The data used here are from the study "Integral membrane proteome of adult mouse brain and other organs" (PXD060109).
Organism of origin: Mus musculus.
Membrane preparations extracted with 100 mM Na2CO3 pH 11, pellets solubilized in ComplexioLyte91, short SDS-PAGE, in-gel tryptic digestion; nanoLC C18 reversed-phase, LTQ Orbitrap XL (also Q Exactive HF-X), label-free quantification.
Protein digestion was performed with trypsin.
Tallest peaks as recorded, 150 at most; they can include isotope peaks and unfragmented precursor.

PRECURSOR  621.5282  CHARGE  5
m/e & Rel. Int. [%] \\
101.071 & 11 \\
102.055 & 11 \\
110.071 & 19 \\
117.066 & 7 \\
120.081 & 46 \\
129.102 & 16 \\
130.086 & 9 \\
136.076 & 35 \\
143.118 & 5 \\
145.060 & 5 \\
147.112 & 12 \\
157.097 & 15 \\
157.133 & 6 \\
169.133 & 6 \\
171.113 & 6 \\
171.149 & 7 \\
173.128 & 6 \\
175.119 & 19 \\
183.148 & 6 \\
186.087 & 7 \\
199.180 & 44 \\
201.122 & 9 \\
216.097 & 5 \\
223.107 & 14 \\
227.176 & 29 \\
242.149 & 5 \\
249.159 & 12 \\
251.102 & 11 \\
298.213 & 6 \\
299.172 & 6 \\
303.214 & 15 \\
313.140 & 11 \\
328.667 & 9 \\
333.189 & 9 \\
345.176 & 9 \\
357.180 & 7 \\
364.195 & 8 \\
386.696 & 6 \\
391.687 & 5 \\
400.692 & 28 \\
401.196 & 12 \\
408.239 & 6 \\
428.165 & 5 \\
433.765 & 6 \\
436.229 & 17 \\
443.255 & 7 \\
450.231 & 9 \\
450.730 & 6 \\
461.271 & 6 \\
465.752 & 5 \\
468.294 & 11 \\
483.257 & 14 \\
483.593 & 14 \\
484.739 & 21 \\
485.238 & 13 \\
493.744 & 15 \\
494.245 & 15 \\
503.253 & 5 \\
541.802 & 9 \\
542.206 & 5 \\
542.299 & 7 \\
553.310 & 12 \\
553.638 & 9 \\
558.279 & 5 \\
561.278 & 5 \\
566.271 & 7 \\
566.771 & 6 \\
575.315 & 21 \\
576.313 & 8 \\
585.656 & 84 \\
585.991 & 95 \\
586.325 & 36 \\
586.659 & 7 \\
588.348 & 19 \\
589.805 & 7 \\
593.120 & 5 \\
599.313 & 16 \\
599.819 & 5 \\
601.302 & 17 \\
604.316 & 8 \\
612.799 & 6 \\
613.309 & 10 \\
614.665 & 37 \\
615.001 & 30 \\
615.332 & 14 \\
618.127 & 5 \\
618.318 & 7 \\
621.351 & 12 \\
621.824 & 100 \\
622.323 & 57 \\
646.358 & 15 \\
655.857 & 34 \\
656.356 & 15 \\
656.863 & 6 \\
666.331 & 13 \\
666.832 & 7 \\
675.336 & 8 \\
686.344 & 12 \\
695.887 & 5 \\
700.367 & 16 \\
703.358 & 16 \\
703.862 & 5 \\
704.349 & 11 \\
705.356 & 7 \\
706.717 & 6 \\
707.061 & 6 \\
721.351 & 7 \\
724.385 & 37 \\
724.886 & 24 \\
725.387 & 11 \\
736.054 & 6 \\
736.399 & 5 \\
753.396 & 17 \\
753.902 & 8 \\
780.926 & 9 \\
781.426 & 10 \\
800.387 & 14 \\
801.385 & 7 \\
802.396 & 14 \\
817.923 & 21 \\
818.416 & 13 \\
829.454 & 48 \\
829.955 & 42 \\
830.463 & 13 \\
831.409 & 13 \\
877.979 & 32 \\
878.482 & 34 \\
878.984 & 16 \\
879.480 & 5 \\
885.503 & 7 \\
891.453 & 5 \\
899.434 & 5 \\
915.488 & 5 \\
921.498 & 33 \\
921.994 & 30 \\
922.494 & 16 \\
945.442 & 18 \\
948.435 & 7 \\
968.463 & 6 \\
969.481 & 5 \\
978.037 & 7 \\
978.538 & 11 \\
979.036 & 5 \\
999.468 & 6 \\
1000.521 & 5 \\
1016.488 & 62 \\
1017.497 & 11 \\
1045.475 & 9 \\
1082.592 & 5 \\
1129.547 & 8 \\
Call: SGPVHHGQVSYISPPIHLDSELERPPVR
Conf.: almost certain
Chemical formula: C138H215N41O41
Calculated mass: 3102.5999 Da
Matched intensity: 55%
Bond coverage: 16 of 27
Source protein: Adhesion G protein-coupled receptor L3 (Adgrl3, Q80TS3)
Precursor neutral mass: 3102.605 Da
Order not fixed by the main ion series: S1-G2, P3-Q8, S20-E21, L22-R24, P25-V27
Fragment matches: 101.071 is Q immonium, 102.055 is E immonium, 110.071 is H immonium, 117.066 is a2, 136.076 is Y immonium, 145.060 is b2, 173.128 is int. IS-CO, 175.119 is y1, 186.087 is int. GQ, 201.122 is int. IS, 223.107 is int. SY-CO, 251.102 is int. SY, 391.687 is b8-H2O^2+, 400.692 is b8^2+, 401.196 is b8^2+ isotope, 433.765 is y7^2+, 450.231 is b9^2+, 450.730 is b9^2+ isotope, 468.294 is y4, 483.257 is y12^3+, 483.593 is y12^3+ isotope, 484.739 is b10-H2O^2+, 485.238 is b10-H2O^2+ isotope, 493.744 is b10^2+, 494.245 is b10^2+ isotope, 541.802 is y9^2+, 542.299 is y9^2+ isotope, 553.310 is y14^3+, 566.271 is b11-H2O^2+, 566.771 is b11-H2O^2+ isotope, 576.313 is int. PIHLD, 585.656 is y15^3+, 585.991 is y15^3+ isotope, 586.325 is y15^3+ 2nd isotope, 586.659 is y15^3+ 3rd isotope, 599.313 is y10^2+, 599.819 is y10^2+ isotope, 614.665 is y16^3+, 615.001 is y16^3+ isotope, 615.332 is y16^3+ 2nd isotope, 618.127 is prec-NH3^5+, 655.857 is y11^2+, 656.356 is y11^2+ isotope, 656.863 is y11^2+ 2nd isotope, 666.331 is b13-H2O^2+, 666.832 is b13-H2O^2+ isotope, 675.336 is b13^2+, 706.717 is y18^3+, 724.385 is y12^2+, 724.886 is y12^2+ isotope, 725.387 is y12^2+ 2nd isotope, 736.399 is y6-NH3, 780.926 is y13^2+, 781.426 is y13^2+ isotope, 800.387 is b8, 801.385 is b8 isotope, 829.454 is y14^2+, 829.955 is y14^2+ isotope, 830.463 is y14^2+ 2nd isotope, 877.979 is y15^2+, 878.482 is y15^2+ isotope, 878.984 is y15^2+ 2nd isotope, 879.480 is y15^2+ 3rd isotope, 899.434 is b9, 921.498 is y16^2+, 921.994 is y16^2+ isotope, 922.494 is y16^2+ 2nd isotope, 968.463 is b10-H2O, 978.037 is y17^2+, 978.538 is y8-NH3, 1082.592 is y9